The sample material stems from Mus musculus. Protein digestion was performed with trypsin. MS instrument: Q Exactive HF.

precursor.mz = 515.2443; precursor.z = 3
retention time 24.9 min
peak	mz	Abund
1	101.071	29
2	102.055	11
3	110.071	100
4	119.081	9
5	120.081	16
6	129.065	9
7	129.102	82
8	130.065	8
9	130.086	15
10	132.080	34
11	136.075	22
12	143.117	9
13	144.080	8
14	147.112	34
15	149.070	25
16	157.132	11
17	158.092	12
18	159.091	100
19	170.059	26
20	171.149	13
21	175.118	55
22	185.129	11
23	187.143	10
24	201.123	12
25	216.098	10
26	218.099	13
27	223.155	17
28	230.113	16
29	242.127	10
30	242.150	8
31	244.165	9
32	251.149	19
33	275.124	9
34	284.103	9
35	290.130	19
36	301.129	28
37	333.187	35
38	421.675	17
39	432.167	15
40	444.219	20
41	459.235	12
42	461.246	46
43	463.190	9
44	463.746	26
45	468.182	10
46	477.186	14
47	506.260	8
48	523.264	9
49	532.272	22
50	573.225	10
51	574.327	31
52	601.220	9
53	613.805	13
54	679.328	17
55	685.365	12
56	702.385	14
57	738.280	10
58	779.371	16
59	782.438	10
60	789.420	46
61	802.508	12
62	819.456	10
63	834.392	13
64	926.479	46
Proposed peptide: WMYHHSQLQGTR (secure, 99%)
Modifications: none | Calculated monoisotopic mass: 1542.7150 Da | Error: -2.6 ppm | Intensity explained: 58% | Backbone bonds with an ion: 10 of 11 | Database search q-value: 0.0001 | From protein: Aflatoxin B1 aldehyde reductase member 2 (Akr7a2, Q8CG76) | Location: 306-317 | Protein's organism: Mus musculus | Measured neutral mass: 1542.711 Da | Residues the ladder does not order: G10-T11
Peak labels: 110.071 immonium H, 159.091 immonium W, 175.118 y1+, 461.246 y4+, 789.420 y7+, 926.479 y8+, 333.187 y3+, 574.327 y5+, 101.071 immonium Q, 301.129 internal YH, 463.746 y8++, 532.272 y9++, 136.075 immonium Y, 444.219 y4-NH3+, 290.130 a2+, 421.675 b6++, 679.328 y11++, 432.167 internal MYH, 702.385 y6+, 477.186 b7-NH3++, 613.805 y10++, 158.092 y1-NH3+, 685.365 y6-NH3+, 216.098 internal SQ, 523.264 y9-H2O++, 275.124 internal HH, 242.150 internal QL